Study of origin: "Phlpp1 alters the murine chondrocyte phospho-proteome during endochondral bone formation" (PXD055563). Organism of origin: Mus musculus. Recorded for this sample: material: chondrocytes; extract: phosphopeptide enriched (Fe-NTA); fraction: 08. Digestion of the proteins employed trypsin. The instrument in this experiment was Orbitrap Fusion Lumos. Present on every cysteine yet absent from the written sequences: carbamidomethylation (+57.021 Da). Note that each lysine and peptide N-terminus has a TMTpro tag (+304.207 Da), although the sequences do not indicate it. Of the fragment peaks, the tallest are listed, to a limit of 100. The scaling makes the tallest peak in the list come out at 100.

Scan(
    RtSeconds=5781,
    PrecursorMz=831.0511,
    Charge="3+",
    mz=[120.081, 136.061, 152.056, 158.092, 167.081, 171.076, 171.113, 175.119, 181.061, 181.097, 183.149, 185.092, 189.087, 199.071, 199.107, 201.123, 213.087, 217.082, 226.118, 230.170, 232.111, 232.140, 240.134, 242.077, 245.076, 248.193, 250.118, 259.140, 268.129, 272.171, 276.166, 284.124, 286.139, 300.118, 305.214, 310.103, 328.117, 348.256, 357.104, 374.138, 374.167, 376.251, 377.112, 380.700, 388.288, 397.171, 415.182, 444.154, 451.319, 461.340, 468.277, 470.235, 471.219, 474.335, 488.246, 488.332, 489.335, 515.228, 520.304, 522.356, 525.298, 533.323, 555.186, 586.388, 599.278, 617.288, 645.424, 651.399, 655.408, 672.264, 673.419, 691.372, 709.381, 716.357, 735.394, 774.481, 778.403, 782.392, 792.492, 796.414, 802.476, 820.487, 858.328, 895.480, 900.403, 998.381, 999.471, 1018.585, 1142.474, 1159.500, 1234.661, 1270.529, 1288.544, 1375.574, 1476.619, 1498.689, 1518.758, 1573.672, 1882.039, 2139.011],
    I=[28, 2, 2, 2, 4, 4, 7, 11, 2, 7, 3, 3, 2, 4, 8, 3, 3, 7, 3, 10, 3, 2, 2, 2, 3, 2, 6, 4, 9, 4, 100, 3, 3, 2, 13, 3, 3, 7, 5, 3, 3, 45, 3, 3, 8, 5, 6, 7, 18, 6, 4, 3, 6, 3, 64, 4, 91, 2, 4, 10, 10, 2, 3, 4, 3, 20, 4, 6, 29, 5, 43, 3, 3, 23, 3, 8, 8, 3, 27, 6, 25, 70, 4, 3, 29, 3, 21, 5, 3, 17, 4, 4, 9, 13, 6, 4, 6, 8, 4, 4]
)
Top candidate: ALPSFPTSECVS(ph)DVEPDTR
Match probability: 99%
Mods: phosphorylation on S12 | Chemical formula: C97[13C]7H165N24[15N]2O40PS | Theoretical neutral mass: 2490.1310 Da | Backbone bonds with an ion: 13 of 18 | From protein: ATP-dependent RNA helicase DDX54 (Ddx54, Q8K4L0) | Neutral mass: 2490.131 Da | Order not shown by the fragments: P6-T7, S8-E9, C10-V11, S12-D13, P16-D17
Peaks accounted for: 175.119 (y1), 276.166 (y2), 488.246 (y4), 617.288 (y5), 716.357 (y6), 998.381 (y8), 376.251 (b1), 489.335 (b2), 586.388 (b3), 673.419 (b4), 820.487 (b5), 1018.585 (b7), 1234.661 (b9), 158.092 (y1-NH3), 259.140 (y2-NH3), 374.167 (y3-NH3), 470.235 (y4-H2O), 471.219 (y4-NH3), 599.278 (y5-H2O), 900.403 (y8-H3PO4), 999.471 (y9-H3PO4), 1159.500 (y10-H3PO4), 1288.544 (y11-H3PO4), 1375.574 (y12-H3PO4), 1476.619 (y13-H3PO4), 1573.672 (y14-H3PO4), 655.408 (b4-H2O), 802.476 (b5-H2O), 348.256 (a1), 461.340 (a2), 645.424 (a4), 792.492 (a5), 167.081 (internal PS-H2O), 171.076 (internal TS-H2O), 171.113 (internal PT-CO), 181.097 (internal PT-H2O), 185.092 (internal PS), 189.087 (internal TS), 199.071 (internal SE-H2O), 199.107 (internal PT), 213.087 (internal PD), 217.082 (internal SE), 268.129 (internal PTS-H2O), 286.139 (internal PTS), 377.112 (internal SEC), 415.182 (internal PTSE), 120.081 (imm F), 305.214 (cleaved tag)